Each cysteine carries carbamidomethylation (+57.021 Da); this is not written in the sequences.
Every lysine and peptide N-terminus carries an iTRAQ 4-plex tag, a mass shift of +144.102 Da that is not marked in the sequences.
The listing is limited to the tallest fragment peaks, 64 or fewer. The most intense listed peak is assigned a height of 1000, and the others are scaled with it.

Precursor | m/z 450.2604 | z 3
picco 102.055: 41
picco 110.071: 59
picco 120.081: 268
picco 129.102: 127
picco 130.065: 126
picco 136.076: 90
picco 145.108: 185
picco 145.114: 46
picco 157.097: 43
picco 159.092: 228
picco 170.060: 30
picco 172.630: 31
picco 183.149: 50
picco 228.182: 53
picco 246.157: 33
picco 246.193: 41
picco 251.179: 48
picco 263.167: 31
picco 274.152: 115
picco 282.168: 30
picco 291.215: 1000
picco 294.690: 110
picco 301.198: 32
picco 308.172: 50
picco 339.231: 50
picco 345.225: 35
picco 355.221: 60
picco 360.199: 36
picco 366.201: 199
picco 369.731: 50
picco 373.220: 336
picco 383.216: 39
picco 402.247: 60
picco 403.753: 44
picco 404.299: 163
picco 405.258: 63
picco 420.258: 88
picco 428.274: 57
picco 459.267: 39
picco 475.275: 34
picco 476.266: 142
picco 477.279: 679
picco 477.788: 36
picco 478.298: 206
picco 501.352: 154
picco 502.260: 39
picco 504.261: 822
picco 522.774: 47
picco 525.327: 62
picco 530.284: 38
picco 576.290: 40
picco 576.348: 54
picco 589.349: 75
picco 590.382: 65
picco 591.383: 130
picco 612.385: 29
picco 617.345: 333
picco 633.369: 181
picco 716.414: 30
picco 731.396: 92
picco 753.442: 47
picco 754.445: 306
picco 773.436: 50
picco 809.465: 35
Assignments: y1 (291.215); y2 (420.258); y3 (477.279); y4 (576.348); y5 (633.369); b1 (274.152); b2 (373.220); b3 (504.261); b4 (617.345); b5 (716.414); b6 (773.436); y2-H2O (402.247); y3-H2O (459.267); a1 (246.157); a2 (345.225); a3 (476.266); a4 (589.349); internal VG-CO (129.102); internal VG (157.097); immonium E (102.055); whole tag (145.108)
Call: EVMIVGVGEK
Est. probability: 0.99
Chemical formula: C54[13C]6H105N13[15N]2O17S; Precursor mass error: -6.1 ppm; Intensity explained: 56%; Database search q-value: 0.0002; Protein match: ATP synthase F(1) complex subunit gamma, mitochondrial (Atp5f1c, Q91VR2); Position in protein: 127-136; Precursor neutral mass: 1347.759 Da; Order not fixed by the main ion series: none

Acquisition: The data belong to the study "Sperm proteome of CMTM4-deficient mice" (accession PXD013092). The origin of the sample is Mus musculus. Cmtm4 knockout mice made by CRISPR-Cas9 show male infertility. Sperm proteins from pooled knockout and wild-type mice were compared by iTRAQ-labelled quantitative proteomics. For digestion, trypsin was used. Recorded on Q Exactive.